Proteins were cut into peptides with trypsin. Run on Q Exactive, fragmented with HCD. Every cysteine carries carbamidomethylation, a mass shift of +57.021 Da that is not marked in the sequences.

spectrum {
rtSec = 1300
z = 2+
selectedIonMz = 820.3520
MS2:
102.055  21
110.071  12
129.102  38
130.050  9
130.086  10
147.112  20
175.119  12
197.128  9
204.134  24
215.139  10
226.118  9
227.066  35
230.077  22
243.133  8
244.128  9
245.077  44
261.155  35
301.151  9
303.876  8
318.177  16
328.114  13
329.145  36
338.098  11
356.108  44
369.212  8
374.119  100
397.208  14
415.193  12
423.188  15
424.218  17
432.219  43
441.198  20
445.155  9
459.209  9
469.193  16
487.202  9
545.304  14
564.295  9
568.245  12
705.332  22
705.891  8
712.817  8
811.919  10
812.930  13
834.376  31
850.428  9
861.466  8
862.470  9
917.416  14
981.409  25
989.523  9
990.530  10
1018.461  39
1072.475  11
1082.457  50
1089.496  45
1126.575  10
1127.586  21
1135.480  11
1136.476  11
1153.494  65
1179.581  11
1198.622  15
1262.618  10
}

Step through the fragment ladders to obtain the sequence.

The precursor is at m/z 820.3520, its charge is 2+, and its neutral mass is 1638.689 Da.

y series (read from the C-terminus; start 19.018, water plus a proton):
y1 147.112: +128.094 = K
y2 204.134: +57.022 = G
y3 318.177: +114.043 = N
y4 432.219: +114.042 = N
y5 545.304: +113.085 = L/I
y6 705.332: +160.028 = C(+57.02)
y7 834.376: +129.044 = E
y8 981.409: +147.033 = M(+15.99)
y9 1082.457: +101.048 = T
y10 1153.494: +71.037 = A
Subtract the last y ion from the whole peptide (MH+): 486.20 = residues not identified by this step

From a start of one proton (1.007), the b ions read from the N-terminal end:
b2 245.077: +244.070 = tentatively D + E, or M(+15.99) + P, order unknown
b3 374.119: +129.042 = E
b4 487.202: +113.083 = L/I

These singly charged ions give only part of the sequence: [gap 244.070]ELATM(+15.99)ECLNNGK. L stands for leucine or isoleucine, which have the same mass.

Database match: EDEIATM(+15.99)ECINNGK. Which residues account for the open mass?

Gap 244.070 -> ED (244.070)
The peptide's calculated mass is 1638.687 Da.

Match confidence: 99%
Assigned peaks:
a1	102.06
y1-18	129.10
y1-17	130.09
y1	147.11
y2	204.13
int(EI-28)	215.14
b2-18	227.07
int(EI)	243.13
b2	245.08
y3-17	301.15
y3	318.18
b3-18	356.11
b3	374.12
y4-17	415.19
y4	432.22
a4	459.21
b4-18	469.19
b4	487.20
y5	545.30
y10-18(2+)	568.25
y6	705.33
y7	834.38
y8-64	917.42
y8	981.41
y9-64	1018.46
y9	1082.46
y10-64	1089.50
y10-18	1135.48
y10-17	1136.48
y10	1153.49